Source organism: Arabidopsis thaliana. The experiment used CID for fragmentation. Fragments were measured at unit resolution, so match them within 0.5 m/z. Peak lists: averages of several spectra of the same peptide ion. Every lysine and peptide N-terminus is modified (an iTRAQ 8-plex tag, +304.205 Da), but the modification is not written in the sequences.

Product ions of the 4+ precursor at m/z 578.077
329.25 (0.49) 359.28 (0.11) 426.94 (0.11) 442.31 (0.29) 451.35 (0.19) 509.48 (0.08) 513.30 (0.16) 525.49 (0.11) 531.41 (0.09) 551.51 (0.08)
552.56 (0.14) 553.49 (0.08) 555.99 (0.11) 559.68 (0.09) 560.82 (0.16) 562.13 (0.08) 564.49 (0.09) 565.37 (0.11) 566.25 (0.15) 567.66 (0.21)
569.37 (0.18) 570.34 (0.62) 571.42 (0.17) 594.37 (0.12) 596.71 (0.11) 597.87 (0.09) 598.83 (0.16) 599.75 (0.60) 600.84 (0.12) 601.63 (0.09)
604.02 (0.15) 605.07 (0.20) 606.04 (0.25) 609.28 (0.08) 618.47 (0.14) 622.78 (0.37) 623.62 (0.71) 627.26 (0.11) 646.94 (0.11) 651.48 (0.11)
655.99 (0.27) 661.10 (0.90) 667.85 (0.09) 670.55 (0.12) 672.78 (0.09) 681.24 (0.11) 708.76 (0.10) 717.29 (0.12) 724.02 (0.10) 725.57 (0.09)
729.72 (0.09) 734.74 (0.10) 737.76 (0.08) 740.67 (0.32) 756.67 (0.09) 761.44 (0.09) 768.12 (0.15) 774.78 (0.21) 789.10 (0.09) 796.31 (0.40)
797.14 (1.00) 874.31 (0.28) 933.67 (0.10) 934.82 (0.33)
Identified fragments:
- 329.25: y3
- 442.31: y4
- 513.30: y5
- 570.34: y6
- 717.29: y7
- 599.75: y12^2+
- 729.72: y14^2+
- 426.94: b2^2+
- 606.04: b5^2+
- 740.67: b8^2+
- 797.14: b9^2+
- 934.82: b12^2+
- 571.42: y6 13C
Top hit: KDW(ox)GVPGDLFGALPGR
Certainty: near certain
Modifications: oxidation on W3 | Molecular formula: C92[13C]14H165N27[15N]2O28 | Intensity explained: 36% | Protein: Peroxiredoxin Q, chloroplastic (PRXQ, Q9LU86) | Species: Arabidopsis thaliana